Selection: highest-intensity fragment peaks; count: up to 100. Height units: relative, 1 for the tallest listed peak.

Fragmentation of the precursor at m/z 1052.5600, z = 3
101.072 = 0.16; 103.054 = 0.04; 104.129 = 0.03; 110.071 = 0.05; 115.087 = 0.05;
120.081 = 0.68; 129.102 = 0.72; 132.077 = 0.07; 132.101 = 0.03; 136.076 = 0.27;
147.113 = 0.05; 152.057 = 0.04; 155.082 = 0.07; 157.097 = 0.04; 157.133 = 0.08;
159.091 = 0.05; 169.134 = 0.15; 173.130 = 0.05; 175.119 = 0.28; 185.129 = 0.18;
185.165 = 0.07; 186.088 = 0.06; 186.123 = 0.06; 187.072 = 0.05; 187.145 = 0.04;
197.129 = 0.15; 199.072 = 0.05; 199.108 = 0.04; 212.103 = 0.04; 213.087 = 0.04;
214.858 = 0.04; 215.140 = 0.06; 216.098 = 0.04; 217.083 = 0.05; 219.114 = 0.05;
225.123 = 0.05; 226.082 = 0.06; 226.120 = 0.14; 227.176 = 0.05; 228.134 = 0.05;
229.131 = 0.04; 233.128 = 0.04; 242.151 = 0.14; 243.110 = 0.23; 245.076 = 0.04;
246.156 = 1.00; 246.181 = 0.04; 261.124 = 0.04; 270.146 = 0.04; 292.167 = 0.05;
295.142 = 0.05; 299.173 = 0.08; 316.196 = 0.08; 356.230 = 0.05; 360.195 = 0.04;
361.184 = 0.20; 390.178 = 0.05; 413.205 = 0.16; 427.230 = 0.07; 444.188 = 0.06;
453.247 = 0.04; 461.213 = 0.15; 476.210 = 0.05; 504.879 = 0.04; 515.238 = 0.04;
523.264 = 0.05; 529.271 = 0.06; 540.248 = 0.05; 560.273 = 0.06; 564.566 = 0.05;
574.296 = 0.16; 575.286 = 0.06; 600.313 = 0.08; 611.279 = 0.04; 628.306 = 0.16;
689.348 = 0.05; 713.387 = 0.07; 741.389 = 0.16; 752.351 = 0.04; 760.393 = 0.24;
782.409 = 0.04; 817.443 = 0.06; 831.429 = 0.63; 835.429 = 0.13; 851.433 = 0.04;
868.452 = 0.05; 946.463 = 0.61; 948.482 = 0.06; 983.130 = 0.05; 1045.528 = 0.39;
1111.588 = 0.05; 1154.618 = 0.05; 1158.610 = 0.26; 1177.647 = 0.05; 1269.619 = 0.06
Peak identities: y1 175.119, y2 246.156, y3 361.184, y4 476.210, y5 575.286, y7 760.393, y8 831.429, y9 946.463, y10 1045.528, y10^2+ 523.264, y11 1158.610, b2 185.129, b3 299.173, b4 427.230, b5 574.296, y2-NH3 229.131, b6-NH3 628.306, b7-NH3 741.389, a2 157.133, int. PV-CO 169.134, int. AN 186.088, int. GK 186.123, int. DA 187.072, int. PV 197.129, int. TD-H2O 199.072, int. TD 217.083, int. FA 219.114, int. LQ 242.151, int. NQ 243.110, int. YK 292.167, int. FF 295.142, int. AGKV 356.230, int. NQF 390.178, int. PVTD 413.205, int. ANQF 461.213, int. PVTDF 560.273, imm Q 101.072, imm F 120.081, imm Y 136.076
Leading candidate: LANQFAIYKPVTDFFLQLVDAGKVDDAR picked at isotope +1
ID confidence: 90%
Modifications: none | Calculated mass: 3153.6499 Da | Matched intensity: 67% | Cleavages seen: 14 of 27 | Species: Homo sapiens | Observed mass: 3154.658 Da (M+1 peak) | Residues whose order the peaks leave open: L1-A2, A6-Q17, G22-K23

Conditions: Species sampled: Homo sapiens. Sample details: material: primary fibroblasts; treatment: untreated control; extract: nuclear protein fraction; method: LC-MS/MS Q Exactive, data-dependent, label-free. Proteins were subjected to digestion with trypsin. Method used for fragmentation: HCD.